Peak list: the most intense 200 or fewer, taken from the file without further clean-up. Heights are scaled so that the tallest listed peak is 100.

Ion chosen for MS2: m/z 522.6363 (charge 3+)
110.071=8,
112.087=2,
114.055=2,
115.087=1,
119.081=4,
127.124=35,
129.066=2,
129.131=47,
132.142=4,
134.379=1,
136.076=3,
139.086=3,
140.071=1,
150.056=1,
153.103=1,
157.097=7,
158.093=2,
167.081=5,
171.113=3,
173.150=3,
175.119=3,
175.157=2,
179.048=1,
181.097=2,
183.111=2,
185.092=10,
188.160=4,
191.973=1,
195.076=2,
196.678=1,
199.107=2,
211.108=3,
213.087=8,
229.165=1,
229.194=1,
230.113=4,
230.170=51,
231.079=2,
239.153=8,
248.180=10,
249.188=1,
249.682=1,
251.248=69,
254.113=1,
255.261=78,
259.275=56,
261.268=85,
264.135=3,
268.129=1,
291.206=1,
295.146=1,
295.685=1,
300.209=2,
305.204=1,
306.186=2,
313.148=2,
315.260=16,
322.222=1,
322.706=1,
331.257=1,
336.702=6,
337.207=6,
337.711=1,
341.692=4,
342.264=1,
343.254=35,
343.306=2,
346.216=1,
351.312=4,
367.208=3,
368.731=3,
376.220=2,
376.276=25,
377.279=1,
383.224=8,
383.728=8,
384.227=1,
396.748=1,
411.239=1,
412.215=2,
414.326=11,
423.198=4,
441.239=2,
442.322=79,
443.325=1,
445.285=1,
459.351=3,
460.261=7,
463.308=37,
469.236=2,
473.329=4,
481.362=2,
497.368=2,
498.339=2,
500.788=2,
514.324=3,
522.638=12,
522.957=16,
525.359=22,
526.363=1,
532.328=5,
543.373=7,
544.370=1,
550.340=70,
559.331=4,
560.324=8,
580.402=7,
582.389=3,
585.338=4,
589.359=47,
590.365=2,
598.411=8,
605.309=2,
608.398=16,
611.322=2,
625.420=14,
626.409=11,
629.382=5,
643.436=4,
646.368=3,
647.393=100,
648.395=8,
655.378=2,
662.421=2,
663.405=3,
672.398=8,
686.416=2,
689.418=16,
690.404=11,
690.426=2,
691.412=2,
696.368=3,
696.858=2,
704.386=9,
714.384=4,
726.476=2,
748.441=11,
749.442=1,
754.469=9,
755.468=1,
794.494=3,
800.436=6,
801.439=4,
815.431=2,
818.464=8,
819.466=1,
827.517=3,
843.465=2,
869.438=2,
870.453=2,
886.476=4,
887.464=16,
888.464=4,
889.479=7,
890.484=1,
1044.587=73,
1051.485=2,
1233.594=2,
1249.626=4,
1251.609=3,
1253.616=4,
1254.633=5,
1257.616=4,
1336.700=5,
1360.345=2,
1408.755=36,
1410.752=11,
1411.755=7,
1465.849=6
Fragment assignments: tag reporter = 127.124 | tag reporter = 129.131 | intact tag = 230.170 | a1 = 315.260 | b1 = 343.254 | y1 = 376.276 | y1 isotope = 377.279 | a2 = 414.326 | b2 = 442.322 | b2 isotope = 443.325 | y2 = 463.308 | prec+++ = 522.638 | b3-CH4SO = 525.359 | b3-CH4SO isotope = 526.363 | y3-H2O = 532.328 | y3 = 550.340 | b3 = 589.359 | b3 isotope = 590.365 | b4-CH4SO = 626.409 | y4-H2O = 629.382 | y4 = 647.393 | y4 isotope = 648.395 | b4-H2O = 672.398 | b4 = 690.404 | b4 isotope = 691.412 | y5 = 748.441 | y5 isotope = 749.442 | b5-CH4SO = 754.469 | b5-CH4SO isotope = 755.468 | b5 = 818.464 | b5 isotope = 819.466
Peptide: [+229.1629]-IVM[+15.9949]TQTPSSK[+229.1629] [near certain, 99%]
Mods: a TMT 6/10/11-plex tag on the N-terminus, oxidation on M3 and a TMT 6/10/11-plex tag on K10
Elemental formula: C62[13C]8H122N14[15N]2O21S
Calculated monoisotopic mass: 1564.8900 Da
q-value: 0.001
Residues the ladder does not order: none

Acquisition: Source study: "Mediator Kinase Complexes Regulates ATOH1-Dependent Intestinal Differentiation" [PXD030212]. The sample was obtained from Mus musculus. Experimental condition: material: small intestinal organoids. Peptides were generated by digestion with trypsin. Recorded on Orbitrap Exploris 480.